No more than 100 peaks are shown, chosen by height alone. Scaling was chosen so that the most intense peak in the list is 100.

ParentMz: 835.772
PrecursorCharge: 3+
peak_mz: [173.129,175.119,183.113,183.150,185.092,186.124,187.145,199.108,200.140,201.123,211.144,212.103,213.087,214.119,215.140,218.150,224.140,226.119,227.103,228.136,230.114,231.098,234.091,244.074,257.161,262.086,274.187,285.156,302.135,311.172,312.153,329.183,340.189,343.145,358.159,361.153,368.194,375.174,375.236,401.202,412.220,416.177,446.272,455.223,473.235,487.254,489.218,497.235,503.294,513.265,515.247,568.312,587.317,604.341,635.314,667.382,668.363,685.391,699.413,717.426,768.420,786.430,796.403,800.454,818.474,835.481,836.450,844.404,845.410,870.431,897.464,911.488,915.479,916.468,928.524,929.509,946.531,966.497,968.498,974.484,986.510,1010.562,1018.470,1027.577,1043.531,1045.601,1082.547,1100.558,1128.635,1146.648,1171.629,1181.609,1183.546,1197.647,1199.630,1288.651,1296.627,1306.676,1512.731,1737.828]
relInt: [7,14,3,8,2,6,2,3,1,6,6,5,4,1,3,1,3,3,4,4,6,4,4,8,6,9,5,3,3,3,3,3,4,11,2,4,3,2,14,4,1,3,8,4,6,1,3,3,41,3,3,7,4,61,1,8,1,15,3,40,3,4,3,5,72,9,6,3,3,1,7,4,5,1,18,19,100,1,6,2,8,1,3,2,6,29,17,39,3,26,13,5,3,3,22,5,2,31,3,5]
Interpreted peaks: 175.119 = y1, 274.187 = y2, 375.236 = y3, 446.272 = y4, 503.294 = y5, 604.341 = y6, 717.426 = y7, 818.474 = y8, 946.531 = y9, 1045.601 = y10, 1146.648 = y11, 1306.676 = y12, 473.235 = b5, 685.391 = b7, 786.430 = b8, 915.479 = b9, 986.510 = b10, 1043.531 = b11, 1100.558 = b12, 1199.630 = b13, 257.161 = y2-NH3, 587.317 = y6-NH3, 699.413 = y7-H2O, 928.524 = y9-H2O, 929.509 = y9-NH3, 1128.635 = y11-H2O, 455.223 = b5-H2O, 568.312 = b6-H2O, 667.382 = b7-H2O, 668.363 = b7-NH3, 768.420 = b8-H2O, 897.464 = b9-H2O, 968.498 = b10-H2O, 513.265 = b11-H2O++, 1082.547 = b12-H2O, 1181.609 = b13-H2O, 1171.629 = a13, 173.129 = VT-CO internal, 183.113 = VT-H2O internal, 186.124 = GK internal, 187.145 = TL-CO internal, 200.140 = VQ-CO internal, 201.123 = VT internal, 212.103 = QT-H2O internal, 213.087 = TE-H2O internal, 214.119 = GGV internal, 215.140 = TL internal, 228.136 = VQ internal, 230.114 = QT internal, 231.098 = TE internal, 234.091 = C[+57.0215]T-CO internal, 244.074 = C[+57.0215]T-H2O internal, 262.086 = C[+57.0215]T internal, 285.156 = AGGV internal, 302.135 = TEA internal, 311.172 = TVQ-H2O internal, 329.183 = TVQ internal, 343.145 = VC[+57.0215]T-H2O internal, 361.153 = VC[+57.0215]T internal, 401.202 = VTEA internal
Peptide: EGTGKLVTEAGGVC[+57.0215]TVQTLTGATVR 95%
Intensity explained: 86% | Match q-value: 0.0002 | Measured neutral mass: 2504.294 Da

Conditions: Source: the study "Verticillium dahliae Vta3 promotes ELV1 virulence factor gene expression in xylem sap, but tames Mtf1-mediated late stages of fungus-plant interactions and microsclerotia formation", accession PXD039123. The sample analysed here came from Verticillium dahliae JR2. Sample conditions: strain: JR2; material: mycelium; medium: potato dextrose medium; time: 5 days growth; extract: GFP-Trap pull-down eluate. Proteolytic enzyme: trypsin. The data come from Q Exactive HF. Processing: isotope clusters collapsed and converted to charge 1; other peaks left as measured.